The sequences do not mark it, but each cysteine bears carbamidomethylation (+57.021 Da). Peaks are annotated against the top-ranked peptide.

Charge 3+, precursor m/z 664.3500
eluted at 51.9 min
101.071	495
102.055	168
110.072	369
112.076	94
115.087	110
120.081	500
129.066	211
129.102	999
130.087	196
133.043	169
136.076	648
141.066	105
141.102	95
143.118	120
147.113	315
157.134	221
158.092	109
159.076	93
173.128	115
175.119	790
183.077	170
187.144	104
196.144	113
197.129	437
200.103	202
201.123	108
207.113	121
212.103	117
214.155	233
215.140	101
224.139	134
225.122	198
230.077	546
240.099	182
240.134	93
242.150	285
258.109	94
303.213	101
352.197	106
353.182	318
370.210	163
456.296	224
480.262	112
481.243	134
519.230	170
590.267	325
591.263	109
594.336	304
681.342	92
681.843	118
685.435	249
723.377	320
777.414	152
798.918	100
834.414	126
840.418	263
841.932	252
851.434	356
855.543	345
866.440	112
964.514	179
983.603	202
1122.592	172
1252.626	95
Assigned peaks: 101.07 [a1], 102.06 [immonium E], 136.08 [immonium Y], 158.09 [y1-NH3], 175.12 [y1], 214.16 [a2], 224.14 [b2-H2O], 225.12 [b2-NH3], 242.15 [b2], 303.21 [y2], 352.20 [b3-H2O], 353.18 [b3-NH3], 370.21 [b3], 480.26 [b4-H2O], 481.24 [b4-NH3], 594.34 [y4], 681.34 [y11-H2O 2+], 681.84 [y11-NH3 2+], 723.38 [y5], 834.41 [y6-NH3], 851.43 [y6], 866.44 [y14-NH3 2+], 964.51 [y7], 1122.59 [y9]
Sequences that fit:
- QLQQLQEGTLQEYQKR picked at isotope +1 90%
Modifications: none; Formula: C85H140N26O29; From protein: Sin3 histone deacetylase corepressor complex component SDS3 (SUDS3, Q9H7L9); Stretches of unproven order: Q1-L2, Q4-E7, G8-T9, Y13-Q14

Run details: Organism(s): Homo sapiens. The sample: material: peripheral blood mononuclear cells; treatment: inflammatory stimulation; extract: nuclear proteins; method: Q Exactive LC-MS/MS. The digest was prepared with trypsin. Peptide fragmentation: HCD.